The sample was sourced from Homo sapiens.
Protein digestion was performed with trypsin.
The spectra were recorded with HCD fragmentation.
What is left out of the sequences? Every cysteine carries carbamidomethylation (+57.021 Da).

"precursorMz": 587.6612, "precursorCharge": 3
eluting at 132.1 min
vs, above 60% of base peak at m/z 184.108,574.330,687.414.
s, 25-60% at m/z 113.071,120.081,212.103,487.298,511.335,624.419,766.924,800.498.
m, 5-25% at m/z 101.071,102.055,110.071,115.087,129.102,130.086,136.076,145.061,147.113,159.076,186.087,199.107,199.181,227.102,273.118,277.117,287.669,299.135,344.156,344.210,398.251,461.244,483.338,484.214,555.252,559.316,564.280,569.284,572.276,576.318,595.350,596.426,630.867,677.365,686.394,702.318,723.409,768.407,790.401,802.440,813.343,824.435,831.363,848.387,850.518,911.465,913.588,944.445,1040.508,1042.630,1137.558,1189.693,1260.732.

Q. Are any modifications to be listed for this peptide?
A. No, none.

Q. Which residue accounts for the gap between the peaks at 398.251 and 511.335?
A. Spacing 113.084 -> leucine or isoleucine (L/I), residue mass 113.084.

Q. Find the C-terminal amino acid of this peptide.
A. Lysine (K).

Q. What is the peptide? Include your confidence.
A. RLQLLPESFICKEK (very strong)

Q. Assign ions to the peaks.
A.
y1	147.113
y4	564.280
y5	677.365
y6	824.435
y7	911.465
y8	1040.508
y9	1137.558
y9^2	569.284
b3	398.251
b4	511.335
b5	624.419
b7	850.518
y1-18	129.102
y1-17	130.086
a4	483.338
a5	596.426
immonium Q	101.071
immonium E	102.055
immonium F	120.081

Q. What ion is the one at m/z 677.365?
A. The ion observed at m/z 677.365 is y5. It represents the last 5 residues (ICKEK), charge 1+.

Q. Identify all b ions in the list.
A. b3, b4, b5 and b7.